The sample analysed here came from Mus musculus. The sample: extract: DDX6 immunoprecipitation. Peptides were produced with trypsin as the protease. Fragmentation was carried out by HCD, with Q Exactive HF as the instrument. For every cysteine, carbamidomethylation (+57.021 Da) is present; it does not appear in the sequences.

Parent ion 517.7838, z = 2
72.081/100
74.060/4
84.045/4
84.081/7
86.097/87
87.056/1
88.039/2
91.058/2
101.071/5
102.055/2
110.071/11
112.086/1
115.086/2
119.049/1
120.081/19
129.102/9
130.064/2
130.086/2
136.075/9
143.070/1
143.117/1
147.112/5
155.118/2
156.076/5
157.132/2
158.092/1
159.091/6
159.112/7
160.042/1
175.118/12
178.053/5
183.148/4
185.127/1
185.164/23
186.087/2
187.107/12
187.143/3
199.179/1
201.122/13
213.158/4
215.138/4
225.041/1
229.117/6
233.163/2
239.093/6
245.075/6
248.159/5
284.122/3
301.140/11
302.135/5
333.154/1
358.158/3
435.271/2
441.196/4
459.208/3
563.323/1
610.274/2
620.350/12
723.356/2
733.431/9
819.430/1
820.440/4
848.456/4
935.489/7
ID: VSDLGQFIR
How sure: 99%
Other possibilities: none found
Mods: none
Theoretical neutral mass: 1033.5556 Da
Share of listed intensity explained: 65%
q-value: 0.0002
Organism: Mus musculus
Order not shown by the fragments: F7-I8
Assignments: Imm-V 72.081; Imm-Q-NH3 84.045; Imm-L/I 86.097; Imm-D 88.039; Imm-Q 101.071; Imm-R-NH3 112.086; Imm-F 120.081; y1-NH3 158.092; a2 159.112; y1 175.118; int GQ 186.087; b2 187.107; int DL-CO 201.122; int DL 229.117; b3-H2O 284.122; b3 302.135; int GQF 333.154; y3 435.271; y4 563.323; y5 620.350; y6 733.431; y7 848.456; y8 935.489